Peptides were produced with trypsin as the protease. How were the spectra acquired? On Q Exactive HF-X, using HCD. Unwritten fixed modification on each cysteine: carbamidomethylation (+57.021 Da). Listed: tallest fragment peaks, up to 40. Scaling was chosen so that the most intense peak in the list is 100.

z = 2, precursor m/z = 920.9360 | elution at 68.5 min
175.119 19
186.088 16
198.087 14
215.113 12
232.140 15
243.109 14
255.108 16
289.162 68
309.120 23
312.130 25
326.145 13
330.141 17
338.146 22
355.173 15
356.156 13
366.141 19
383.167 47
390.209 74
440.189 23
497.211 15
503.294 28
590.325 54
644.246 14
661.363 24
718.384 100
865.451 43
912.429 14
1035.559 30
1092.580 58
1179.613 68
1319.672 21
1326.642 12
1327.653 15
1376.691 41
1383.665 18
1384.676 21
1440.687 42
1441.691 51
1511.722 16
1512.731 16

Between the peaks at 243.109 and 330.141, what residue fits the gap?
A residue mass of 87.032, that of serine (S), matches the observed gap of 87.032.

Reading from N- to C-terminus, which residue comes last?
R = arginine.

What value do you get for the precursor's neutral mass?
Applying (m/z − 1.00728) × 2 yields 1839.857 Da.

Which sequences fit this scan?
GGAGSAGGM[Oxidation]SGLGFGASLTGGR
Probability correct: 98%

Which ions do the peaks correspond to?
175.119 = y1 +R, 232.140 = y2 +G, 289.162 = y3 +G, 390.209 = y4 +T, 503.294 = y5 +L, 590.325 = y6 +S, 661.363 = y7 +A, 718.384 = y8 +G, 865.451 = y9 +F, 1035.559 = y11 +LG, 1092.580 = y12 +G, 1179.613 = y13 +S, 1326.642 = y14 +M[Oxidation], 1383.665 = y15 +G, 1440.687 = y16 +G, 1511.722 = y17 +A, 186.088 = b3 +GGA, 243.109 = b4 +G, 330.141 = b5 +S, 215.113 = y2-17, 1319.672 = y15-64, 1376.691 = y16-64, 312.130 = b5-18, 383.167 = b6-18, 440.189 = b7-18, 497.211 = b8-18, 644.246 = b9-18, 1327.653 = y14 iso1, 1384.676 = y15 iso1, 1441.691 = y16 iso1, 1512.731 = y17 iso1

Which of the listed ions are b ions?
b3, b4 and b5.